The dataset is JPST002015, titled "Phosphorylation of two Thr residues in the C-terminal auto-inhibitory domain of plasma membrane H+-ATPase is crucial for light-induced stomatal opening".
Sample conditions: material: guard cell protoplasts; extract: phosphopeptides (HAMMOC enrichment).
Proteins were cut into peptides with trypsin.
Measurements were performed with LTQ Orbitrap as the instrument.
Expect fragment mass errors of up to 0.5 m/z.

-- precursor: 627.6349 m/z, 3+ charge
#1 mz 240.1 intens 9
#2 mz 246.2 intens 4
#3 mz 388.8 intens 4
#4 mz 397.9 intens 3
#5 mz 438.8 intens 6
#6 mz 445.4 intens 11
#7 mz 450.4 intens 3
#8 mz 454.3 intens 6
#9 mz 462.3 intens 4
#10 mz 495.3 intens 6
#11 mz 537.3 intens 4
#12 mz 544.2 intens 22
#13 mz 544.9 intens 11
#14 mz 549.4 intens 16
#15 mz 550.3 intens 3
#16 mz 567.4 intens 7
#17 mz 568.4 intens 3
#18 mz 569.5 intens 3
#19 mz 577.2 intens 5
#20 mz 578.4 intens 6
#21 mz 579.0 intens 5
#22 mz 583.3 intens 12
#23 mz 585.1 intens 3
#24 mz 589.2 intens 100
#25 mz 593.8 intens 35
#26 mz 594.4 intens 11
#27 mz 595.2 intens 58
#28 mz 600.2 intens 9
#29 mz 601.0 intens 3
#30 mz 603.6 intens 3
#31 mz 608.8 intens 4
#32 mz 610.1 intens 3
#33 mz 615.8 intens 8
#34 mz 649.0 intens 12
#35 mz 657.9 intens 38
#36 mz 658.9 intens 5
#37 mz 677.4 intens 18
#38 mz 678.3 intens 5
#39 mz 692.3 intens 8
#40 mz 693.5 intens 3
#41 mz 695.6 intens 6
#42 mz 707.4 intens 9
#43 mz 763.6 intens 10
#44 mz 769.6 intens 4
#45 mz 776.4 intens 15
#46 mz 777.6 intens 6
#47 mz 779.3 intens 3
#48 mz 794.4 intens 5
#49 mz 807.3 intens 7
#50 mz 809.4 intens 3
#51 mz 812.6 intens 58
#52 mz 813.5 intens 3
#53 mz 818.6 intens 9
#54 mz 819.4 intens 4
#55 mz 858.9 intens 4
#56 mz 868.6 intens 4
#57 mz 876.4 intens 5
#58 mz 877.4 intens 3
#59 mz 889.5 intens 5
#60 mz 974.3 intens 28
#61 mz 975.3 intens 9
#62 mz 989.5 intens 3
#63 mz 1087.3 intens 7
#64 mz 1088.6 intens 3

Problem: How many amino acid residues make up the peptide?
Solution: Number of residues: 16.

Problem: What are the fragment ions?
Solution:
240.1	b2-H2O
246.2	y2
438.8	y8-H3PO4^2+
445.4	b8-H2O^2+ or y4-NH3
454.3	b8^2+
462.3	y4
495.3	y9-H3PO4^2+
544.2	y9^2+
549.4	b5-H2O
567.4	b5
568.4	b5 13C
577.2	y5
593.8	y10^2+
595.2	prec-H3PO4^3+
608.8	y11-H3PO4^2+
649.0	y11-H2O^2+
657.9	y11^2+
677.4	b6-H2O
692.3	y6
695.6	b6
707.4	y12^2+
763.6	y14-H3PO4^2+ or y13^2+
769.6	b14-H3PO4^2+
776.4	b7-H2O
777.6	b7-H2O 13C
794.4	b7
807.3	y7
812.6	y14^2+
818.6	b14^2+
974.3	y8
975.3	y8 13C
989.5	y9-H3PO4
1087.3	y9

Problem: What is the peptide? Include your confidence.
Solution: EKPLVQVLS[Phospho]DDDSEVK
P(correct): 99%

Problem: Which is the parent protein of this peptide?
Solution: (thale cress) hypothetical protein (AT9943_LOCUS11279, A0A7G2EQX4), residues 12 to 27.

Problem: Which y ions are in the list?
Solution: y2, y4, y5, y6, y7, y8, y9, y10, y11, y12 and y14.

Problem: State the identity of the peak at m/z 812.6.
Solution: You are looking at y14^2+ at m/z 812.6, which corresponds to the last 14 residues (PLVQVLSDDDSEVK), charge 2+.

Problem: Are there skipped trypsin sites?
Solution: No, none.